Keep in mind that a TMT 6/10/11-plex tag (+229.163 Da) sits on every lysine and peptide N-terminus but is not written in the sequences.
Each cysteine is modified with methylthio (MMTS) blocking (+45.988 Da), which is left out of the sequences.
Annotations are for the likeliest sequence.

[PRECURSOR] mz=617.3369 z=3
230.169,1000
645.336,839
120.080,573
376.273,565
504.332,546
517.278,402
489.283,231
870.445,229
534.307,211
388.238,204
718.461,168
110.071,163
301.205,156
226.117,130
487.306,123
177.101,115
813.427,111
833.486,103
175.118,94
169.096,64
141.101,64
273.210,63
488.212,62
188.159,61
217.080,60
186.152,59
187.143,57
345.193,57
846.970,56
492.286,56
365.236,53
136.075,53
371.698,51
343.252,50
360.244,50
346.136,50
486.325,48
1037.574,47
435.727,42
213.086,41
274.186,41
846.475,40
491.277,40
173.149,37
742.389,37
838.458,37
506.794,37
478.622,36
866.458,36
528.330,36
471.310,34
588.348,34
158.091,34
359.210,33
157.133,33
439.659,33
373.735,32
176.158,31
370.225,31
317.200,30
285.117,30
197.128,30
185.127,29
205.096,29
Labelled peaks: whole tag = 230.169 | b4 = 645.336 | immonium F = 120.080 | y1 = 376.273 | y2 = 504.332 | b3 = 517.278 | a3 = 489.283 | b7 = 870.445 | b2 = 388.238 | y4 = 718.461 | b1 = 301.205 | int. QP = 226.117 | y2-NH3 = 487.306 | int. GF-CO = 177.101 | b6 = 813.427 | y5 = 833.486 | int. PA = 169.096 | int. PA-CO = 141.101 | a1 = 273.210 | int. PAGFD = 488.212 | int. SE = 217.080 | a2 = 360.244 | y7 = 1037.574 | b5 = 742.389 | b2-H2O = 370.225 | int. GF = 205.096
Match: ASEQPAGFDTLQK [0.99]
Modifications: only the fixed ones
Molecular formula: C76[13C]8H134N18[15N]2O26
Monoisotopic mass: 1848.9987 Da
Mass error: -5.3 ppm
Bond coverage: 11 of 12
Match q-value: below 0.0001
Observed mass: 1848.989 Da

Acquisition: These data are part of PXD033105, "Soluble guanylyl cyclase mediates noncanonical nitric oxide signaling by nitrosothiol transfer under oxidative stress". Species in the dataset: Mus musculus and Rattus norvegicus. Proteins were subjected to digestion with trypsin. The instrument in this experiment was Q Exactive HF.